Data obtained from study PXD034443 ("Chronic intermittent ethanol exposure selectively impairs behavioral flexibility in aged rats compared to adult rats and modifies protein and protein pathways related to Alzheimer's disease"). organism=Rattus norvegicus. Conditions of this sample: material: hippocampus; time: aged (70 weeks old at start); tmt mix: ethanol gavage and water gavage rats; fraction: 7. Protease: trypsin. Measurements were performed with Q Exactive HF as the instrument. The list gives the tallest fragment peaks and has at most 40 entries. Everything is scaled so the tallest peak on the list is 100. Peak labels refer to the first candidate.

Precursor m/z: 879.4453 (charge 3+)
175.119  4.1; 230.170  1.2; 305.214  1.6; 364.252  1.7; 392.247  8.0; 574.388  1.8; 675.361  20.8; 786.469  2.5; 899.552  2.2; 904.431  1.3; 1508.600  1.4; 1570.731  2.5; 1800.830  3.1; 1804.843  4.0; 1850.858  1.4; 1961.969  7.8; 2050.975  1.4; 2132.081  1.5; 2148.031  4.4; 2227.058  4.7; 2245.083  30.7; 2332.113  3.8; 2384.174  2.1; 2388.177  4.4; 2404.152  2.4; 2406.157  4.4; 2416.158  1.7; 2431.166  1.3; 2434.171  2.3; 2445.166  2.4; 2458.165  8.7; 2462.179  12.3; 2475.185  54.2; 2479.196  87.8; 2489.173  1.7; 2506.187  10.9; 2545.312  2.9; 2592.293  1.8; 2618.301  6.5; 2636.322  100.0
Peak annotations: y1 (175.119), y6 (675.361), y18 (1850.858), y20 (2050.975), y21 (2148.031), y22 (2245.083), b1 (392.247), b5 (786.469), b6 (899.552), b17 (1961.969), b19 (2132.081), y15-NH3 (1508.600), y22-H2O (2227.058), b22-NH3 (2445.166), a1 (364.252), precursor (2636.322), whole tag (305.214)
Leading candidate: [TMTpro]-SPPTVLVIC[Carbamidomethyl]GPGNNGGDGLVC[Carbamidomethyl]AR + a sodium ion in place of a proton (+21.982 Da) (site open), low
Observed mass: 2635.314 Da